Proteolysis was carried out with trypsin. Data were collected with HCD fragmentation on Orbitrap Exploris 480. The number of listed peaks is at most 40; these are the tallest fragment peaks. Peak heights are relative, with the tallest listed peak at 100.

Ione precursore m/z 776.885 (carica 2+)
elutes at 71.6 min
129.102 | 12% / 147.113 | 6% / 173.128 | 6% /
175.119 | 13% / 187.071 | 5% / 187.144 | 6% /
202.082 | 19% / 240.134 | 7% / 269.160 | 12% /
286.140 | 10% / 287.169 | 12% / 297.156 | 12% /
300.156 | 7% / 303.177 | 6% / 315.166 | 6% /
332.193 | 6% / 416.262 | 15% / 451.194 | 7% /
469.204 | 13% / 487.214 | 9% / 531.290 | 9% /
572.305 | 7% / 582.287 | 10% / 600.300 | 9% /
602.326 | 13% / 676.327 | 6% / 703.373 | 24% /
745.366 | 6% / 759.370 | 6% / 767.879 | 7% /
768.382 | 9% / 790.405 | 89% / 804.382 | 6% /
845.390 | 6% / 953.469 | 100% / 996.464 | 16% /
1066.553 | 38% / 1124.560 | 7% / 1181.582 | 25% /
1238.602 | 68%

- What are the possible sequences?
  GGSLGDLYSTADLQR
Probability: 0.99

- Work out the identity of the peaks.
  175.119 (y1), 187.071 (int AD), 202.082 (b3), 286.140 (int LGD), 297.156 (b4-H2O), 300.156 (int ADL), 303.177 (y2), 315.166 (b4), 416.262 (y3), 469.204 (b6-H2O), 487.214 (b6), 531.290 (y4), 572.305 (a7), 582.287 (b7-H2O), 600.300 (b7), 602.326 (y5), 703.373 (y6), 767.879 (parent-H2O++), 768.382 (parent-H2O++ isotope), 790.405 (y7), 953.469 (y8), 1066.553 (y9), 1181.582 (y10), 1238.602 (y11)

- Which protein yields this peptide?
  SusC/RagA family TonB-linked outer membrane protein (DWZ32_19145, A0A3E4L0X7, Bacteroides intestinalis), residues 907 to 921; number of other genes with the same peptide: 4.

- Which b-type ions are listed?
  b3, b4, b6 and b7.

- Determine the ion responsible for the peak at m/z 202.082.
  That's b3 at m/z 202.082, in other words the first 3 residues (GGS), charge 1+.

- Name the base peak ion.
  The peak at m/z 953.469 comes from y8, that is, the last 8 residues (YSTADLQR), charge 1+.